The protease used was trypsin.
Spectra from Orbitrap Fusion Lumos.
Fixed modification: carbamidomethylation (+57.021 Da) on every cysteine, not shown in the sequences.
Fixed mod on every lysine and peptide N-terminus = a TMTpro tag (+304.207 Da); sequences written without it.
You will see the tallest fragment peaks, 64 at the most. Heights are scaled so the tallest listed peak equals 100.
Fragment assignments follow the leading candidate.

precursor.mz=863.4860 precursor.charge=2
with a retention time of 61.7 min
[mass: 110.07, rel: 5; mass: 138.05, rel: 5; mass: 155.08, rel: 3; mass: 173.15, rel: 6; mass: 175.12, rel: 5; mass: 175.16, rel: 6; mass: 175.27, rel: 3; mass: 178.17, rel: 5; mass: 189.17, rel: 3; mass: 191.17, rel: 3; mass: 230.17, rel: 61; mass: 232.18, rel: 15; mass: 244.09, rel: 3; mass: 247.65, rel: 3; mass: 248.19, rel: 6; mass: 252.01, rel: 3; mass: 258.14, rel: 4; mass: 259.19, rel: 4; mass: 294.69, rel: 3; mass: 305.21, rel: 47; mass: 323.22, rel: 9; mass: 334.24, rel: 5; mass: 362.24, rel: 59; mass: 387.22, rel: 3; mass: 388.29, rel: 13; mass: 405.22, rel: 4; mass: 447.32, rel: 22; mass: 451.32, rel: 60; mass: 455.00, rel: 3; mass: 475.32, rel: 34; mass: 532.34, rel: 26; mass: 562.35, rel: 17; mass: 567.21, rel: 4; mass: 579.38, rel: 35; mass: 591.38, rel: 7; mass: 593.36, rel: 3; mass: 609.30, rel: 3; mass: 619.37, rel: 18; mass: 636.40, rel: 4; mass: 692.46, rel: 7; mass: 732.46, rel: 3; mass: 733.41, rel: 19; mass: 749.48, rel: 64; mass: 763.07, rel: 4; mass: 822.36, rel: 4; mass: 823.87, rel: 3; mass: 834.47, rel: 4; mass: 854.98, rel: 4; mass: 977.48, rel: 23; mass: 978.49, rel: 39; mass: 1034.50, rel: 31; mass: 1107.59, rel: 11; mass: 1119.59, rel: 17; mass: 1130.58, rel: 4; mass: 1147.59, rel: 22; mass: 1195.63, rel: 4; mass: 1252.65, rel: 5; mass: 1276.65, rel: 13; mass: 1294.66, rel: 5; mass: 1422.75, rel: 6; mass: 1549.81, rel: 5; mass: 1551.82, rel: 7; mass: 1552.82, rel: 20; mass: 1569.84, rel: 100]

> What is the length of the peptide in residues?
Residue count: 11.

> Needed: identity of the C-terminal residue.
The residue is lysine (K).

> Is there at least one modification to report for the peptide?
No, nothing to report.

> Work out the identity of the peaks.
y1 +K at 451.32 | y2 +Q at 579.38 | y3 +L at 692.46 | y4 +G at 749.48 | y7 +NED at 1107.59 | b1 +G at 362.24 | b2 +L at 475.32 | b3 +G at 532.34 | b4 +S at 619.37 | b5 +N at 733.41 | b7 +ED at 977.48 | b8 +G at 1034.50 | b9 +L at 1147.59 | y2-NH3 at 562.35 | y4-NH3 at 732.46 | a1 at 334.24 | a2 at 447.32 | a4 at 591.38 | a9 at 1119.59 | prec-NH3(2+) at 854.98 | int(NE) at 244.09 | int(LGS) at 258.14 | cleaved tag at 305.21

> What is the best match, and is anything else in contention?
1. GLGSNEDGLQK (very strong)

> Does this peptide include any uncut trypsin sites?
No missed cleavages.

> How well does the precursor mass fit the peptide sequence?
Calculation gives m/z 863.4850, hence an error of +1.2 ppm.

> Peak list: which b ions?
b1, b2, b3, b4, b5, b7, b8 and b9.